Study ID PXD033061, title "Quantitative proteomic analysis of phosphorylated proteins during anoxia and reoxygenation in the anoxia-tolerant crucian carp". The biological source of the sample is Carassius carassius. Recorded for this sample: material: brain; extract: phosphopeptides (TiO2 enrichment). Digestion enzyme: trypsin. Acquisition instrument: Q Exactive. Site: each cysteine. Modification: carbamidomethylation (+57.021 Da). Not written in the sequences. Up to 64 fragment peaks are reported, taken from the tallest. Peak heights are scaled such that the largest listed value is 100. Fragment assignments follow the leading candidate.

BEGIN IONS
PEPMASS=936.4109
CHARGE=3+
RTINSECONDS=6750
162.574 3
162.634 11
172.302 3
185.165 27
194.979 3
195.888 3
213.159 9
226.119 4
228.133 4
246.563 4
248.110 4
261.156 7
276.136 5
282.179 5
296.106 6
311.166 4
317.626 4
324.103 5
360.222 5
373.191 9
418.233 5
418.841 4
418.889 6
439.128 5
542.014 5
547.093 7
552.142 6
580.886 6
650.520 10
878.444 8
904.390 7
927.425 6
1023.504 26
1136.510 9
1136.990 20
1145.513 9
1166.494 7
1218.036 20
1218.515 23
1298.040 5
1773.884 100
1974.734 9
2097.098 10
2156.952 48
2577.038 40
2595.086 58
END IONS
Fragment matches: 261.156 is y2 +NK | 360.222 is y3 +V | 1023.504 is y9 | 2156.952 is y19 | 1136.510 is y20^2 +D | 1218.036 is y21^2 +Y | 2595.086 is y22 +C | 1298.040 is y22^2 | 213.159 is b2 +VL | 373.191 is b3 +C | 2577.038 is y22-18 | 185.165 is a2 | 276.136 is int FQ | 296.106 is int CY-28 | 324.103 is int CY | 439.128 is int CYD
First choice: VLCYDYDNDGGHDFIGEFQTTVNK
Match probability: 0.90
Other contenders: -
PTMs: only the fixed ones; Bond coverage: 7 of 23; Neutral mass: 2806.211 Da; Order not fixed by the main ion series: V1-L2, Y6-I15, G16-T21, N23-K24